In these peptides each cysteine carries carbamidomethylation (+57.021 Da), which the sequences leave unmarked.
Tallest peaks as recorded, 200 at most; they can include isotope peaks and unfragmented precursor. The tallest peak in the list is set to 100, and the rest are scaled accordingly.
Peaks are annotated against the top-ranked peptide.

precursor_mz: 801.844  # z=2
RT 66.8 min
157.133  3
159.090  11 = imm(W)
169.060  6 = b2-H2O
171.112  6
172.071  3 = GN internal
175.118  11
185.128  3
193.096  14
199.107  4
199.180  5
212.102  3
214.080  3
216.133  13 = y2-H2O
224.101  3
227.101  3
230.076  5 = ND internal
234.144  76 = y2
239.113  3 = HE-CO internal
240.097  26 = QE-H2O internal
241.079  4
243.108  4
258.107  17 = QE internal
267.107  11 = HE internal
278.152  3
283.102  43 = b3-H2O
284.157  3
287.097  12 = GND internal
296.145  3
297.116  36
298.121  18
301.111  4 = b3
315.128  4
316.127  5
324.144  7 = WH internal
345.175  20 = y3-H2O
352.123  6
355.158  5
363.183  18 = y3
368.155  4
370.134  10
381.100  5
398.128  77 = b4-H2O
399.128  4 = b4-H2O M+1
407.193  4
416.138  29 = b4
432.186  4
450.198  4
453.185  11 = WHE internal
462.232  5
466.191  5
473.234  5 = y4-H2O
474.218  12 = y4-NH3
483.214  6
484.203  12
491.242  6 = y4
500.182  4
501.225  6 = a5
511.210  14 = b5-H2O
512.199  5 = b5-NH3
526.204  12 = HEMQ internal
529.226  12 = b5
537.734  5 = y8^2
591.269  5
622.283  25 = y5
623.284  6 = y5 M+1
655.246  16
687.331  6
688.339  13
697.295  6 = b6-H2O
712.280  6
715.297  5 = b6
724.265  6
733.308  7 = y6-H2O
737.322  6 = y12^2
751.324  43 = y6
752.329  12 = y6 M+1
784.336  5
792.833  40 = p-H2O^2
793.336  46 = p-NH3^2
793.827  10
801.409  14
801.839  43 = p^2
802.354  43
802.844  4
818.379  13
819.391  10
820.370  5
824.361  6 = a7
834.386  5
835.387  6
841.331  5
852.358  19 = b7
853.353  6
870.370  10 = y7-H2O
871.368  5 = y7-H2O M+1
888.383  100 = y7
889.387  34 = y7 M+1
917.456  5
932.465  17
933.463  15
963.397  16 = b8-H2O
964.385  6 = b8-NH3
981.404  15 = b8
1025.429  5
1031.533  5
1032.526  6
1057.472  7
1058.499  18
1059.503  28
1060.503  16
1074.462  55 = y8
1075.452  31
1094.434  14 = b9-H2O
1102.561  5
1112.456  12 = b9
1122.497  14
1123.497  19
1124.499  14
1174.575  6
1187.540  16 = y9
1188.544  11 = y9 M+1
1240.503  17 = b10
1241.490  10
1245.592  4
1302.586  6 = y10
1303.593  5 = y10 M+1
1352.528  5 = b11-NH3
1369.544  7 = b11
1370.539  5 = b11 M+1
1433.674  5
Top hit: EGNDLWHEMQESK
Confidence: very strong, 99%
Other possibilities: none found
Elemental formula: C67H99N19O25S
Monoisotopic mass: 1601.6780 Da
Explained intensity: 63%
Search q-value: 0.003

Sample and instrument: The sample was obtained from Nitrospira marina Nb-295. The sample: strain: Nb-295; material: cells. Digestion: trypsin. Data acquired on Q Exactive.